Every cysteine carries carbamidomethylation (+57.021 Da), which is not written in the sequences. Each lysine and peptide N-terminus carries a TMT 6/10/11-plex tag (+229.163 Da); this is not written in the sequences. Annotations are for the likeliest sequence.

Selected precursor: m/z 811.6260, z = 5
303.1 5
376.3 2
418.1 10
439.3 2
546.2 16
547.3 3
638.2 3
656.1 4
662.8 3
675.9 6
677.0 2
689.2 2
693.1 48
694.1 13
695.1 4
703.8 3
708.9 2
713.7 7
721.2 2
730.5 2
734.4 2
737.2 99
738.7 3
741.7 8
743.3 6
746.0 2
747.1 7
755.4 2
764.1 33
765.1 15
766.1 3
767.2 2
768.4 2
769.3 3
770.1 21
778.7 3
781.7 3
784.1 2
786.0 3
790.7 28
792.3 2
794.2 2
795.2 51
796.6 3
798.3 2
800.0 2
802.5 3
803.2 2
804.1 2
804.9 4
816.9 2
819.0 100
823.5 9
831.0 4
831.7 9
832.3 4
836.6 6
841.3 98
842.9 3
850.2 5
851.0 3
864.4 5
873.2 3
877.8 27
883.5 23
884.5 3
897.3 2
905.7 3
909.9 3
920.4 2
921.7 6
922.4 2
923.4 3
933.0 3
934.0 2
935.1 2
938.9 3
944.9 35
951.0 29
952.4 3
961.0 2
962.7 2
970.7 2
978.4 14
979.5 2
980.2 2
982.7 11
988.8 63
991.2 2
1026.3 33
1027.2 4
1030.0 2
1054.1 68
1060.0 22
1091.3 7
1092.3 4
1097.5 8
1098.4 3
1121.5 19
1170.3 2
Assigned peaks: 303.1 [y2 +QR], 418.1 [y3 +D], 546.2 [y4 +Q], 693.1 [y5 +F], 764.1 [y6 +A], 978.4 [y8 +TL], 737.2 [b18 3+], 831.7 [b20 3+ +PW], 883.5 [b22 3+ +GV], 951.0 [b24 3+ +DS], 988.8 [b25 3+ +L], 1026.3 [b26 3+ +I], 1060.0 [b27 3+ +T], 1121.5 [b29 3+ +LA], 1097.5 [a8 or b28 3+], 547.3 [y4 iso1], 694.1 [y5 iso1], 765.1 [y6 iso1], 979.5 [y8 iso1]
Shortlist:
* YAHLSARPADEIAVDRDVPWGVDSLITLAFQDQR | 0.99
Modifications: only the fixed ones
Monoisotopic mass: 4053.0911 Da
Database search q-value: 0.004
Protein match: Fascin (Fscn1, Q61553)
Protein positions: 152-185
Species: Mus musculus
Observed mass: 4053.094 Da

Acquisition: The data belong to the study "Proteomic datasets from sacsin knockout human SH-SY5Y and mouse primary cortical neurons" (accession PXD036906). The sample was obtained from Mus musculus. The digestion used trypsin. For these spectra the fragmentation method was CID. MS2 resolution: low (0.5 m/z tolerance).